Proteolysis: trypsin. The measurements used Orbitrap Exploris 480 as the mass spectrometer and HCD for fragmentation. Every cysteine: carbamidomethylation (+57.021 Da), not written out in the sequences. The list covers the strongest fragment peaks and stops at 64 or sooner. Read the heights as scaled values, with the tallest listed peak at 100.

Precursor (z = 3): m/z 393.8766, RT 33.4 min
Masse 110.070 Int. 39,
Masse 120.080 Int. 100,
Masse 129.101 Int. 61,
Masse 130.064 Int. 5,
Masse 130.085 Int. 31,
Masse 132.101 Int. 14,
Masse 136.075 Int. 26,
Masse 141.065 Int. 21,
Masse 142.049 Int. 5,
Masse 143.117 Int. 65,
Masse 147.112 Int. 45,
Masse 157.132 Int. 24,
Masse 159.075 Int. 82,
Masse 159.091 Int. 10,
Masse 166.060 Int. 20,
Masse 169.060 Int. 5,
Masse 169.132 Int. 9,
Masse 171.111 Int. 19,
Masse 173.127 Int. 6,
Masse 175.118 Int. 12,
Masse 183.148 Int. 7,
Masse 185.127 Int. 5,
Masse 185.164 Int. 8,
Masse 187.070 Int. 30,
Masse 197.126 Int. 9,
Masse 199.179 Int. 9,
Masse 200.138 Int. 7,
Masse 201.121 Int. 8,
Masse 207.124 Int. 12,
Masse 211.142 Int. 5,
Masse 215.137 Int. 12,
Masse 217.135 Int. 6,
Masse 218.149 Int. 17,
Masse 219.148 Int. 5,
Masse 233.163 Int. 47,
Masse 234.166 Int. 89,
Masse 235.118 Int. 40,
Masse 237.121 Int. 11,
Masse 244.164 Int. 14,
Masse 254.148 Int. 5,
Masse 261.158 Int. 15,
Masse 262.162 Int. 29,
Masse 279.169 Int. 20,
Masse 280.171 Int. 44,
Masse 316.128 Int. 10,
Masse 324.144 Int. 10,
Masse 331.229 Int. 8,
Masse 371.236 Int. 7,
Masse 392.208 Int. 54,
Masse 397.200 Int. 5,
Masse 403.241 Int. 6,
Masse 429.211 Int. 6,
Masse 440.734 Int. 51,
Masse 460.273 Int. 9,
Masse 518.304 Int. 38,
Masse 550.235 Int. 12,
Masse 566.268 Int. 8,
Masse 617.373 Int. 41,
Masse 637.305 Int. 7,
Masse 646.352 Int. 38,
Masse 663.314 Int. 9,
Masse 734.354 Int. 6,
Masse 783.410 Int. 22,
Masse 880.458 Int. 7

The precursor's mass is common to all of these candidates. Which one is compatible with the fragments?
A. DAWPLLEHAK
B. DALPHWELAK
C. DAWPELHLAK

Answer: B

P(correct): 0.99
Assignments:
110.070 → imm(H)
129.101 → y1-H2O
130.085 → y1-NH3
147.112 → y1
159.075 → a2
159.091 → imm(W)
169.060 → b2-H2O
187.070 → b2
200.138 → y2-H2O
201.121 → y2-NH3
218.149 → y2
331.229 → y3
392.208 → y6²⁺
429.211 → internal-WEL
440.734 → y7²⁺
460.273 → y4
550.235 → internal-PHWE
566.268 → internal-HWEL
646.352 → y5
734.354 → internal-PHWELA
783.410 → y6
880.458 → y7